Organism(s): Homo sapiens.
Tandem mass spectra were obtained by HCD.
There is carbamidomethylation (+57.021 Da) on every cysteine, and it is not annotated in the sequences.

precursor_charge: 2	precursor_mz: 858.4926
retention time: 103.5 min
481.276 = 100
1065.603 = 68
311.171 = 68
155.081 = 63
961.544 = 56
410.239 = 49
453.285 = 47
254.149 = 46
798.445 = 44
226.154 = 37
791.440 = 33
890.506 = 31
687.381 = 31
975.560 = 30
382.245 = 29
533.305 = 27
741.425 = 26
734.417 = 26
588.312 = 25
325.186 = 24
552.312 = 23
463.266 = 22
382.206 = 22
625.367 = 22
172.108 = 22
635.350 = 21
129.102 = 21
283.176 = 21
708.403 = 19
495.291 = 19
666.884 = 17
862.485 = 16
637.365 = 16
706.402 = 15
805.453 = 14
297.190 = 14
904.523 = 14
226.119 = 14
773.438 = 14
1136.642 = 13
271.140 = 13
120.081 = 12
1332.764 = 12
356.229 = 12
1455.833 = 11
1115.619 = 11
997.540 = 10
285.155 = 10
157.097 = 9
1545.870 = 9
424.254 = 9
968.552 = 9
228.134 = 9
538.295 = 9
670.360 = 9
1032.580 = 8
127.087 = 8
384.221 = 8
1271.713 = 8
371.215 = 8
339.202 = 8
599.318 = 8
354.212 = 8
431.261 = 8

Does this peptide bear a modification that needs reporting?
None.

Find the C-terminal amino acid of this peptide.
K = lysine.

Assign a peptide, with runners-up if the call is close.
VAPGVGVAPGIGPGGVAAAAK
Probability: 0.99
Other candidates: -

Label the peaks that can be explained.
b6 481.276
y13 1065.603
internal PGVG 311.171
internal PGVGV 410.239
internal PGV 254.149
y10 798.445
b12 975.560
y13^2+ 533.305
y9 741.425
b4 325.186
b6-H2O 463.266
internal PGGVA 382.206
y1-H2O 129.102
b10 805.453
a4 297.190
internal APG 226.119
y19^2+ 773.438
y14 1136.642
internal GGVA 285.155
y19 1545.870
b5 424.254
y12 968.552
internal GVA 228.134
internal APGI 339.202
y5 431.261

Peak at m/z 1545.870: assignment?
The m/z 1545.870 peak is y19, meaning the last 19 residues (PGVGVAPGIGPGGVAAAAK), charge 1+.

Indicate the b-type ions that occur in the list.
b4, b5, b6, b10 and b12.